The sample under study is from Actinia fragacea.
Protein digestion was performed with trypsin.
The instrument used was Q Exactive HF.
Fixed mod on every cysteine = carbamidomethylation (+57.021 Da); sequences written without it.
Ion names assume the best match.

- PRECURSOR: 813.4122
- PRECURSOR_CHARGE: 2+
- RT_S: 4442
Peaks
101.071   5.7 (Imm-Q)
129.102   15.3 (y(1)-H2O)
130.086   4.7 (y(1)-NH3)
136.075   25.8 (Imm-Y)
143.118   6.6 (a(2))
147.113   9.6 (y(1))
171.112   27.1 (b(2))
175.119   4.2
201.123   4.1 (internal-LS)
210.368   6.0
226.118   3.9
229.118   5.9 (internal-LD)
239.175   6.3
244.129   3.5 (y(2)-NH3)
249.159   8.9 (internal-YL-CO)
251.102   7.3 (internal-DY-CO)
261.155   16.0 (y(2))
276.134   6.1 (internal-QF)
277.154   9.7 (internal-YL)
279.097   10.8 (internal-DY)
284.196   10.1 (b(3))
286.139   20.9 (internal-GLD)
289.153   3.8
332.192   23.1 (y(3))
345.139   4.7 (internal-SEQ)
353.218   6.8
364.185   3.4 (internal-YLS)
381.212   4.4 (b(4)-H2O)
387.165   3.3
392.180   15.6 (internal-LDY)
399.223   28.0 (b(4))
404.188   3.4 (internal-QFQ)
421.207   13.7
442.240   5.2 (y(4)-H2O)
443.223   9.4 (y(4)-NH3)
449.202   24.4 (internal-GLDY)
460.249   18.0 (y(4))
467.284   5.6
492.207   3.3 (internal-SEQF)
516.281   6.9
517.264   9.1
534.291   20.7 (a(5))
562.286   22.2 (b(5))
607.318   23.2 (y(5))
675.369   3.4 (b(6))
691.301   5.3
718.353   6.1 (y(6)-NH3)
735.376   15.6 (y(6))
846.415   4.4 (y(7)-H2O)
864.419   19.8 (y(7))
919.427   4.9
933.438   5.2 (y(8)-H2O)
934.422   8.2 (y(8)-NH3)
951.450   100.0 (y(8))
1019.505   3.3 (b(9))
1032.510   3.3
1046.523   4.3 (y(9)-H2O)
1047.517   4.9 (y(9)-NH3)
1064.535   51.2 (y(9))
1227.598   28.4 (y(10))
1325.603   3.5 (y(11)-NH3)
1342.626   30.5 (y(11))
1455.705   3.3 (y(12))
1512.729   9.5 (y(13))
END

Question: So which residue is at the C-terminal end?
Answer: K (lysine).

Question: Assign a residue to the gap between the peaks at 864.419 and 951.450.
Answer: Measured gap 87.031 versus residue mass 87.032: a match to serine (S).

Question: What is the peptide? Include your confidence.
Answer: IGLDYLSEQFQANK (very strong, 99%)

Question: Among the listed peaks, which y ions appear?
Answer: y1, y2, y3, y4, y5, y6, y7, y8, y9, y10, y11, y12 and y13.

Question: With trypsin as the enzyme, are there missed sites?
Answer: Zero.

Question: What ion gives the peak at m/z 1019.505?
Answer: m/z 1019.505 is identified as b(9), representing the first 9 residues (IGLDYLSEQ), charge 1+.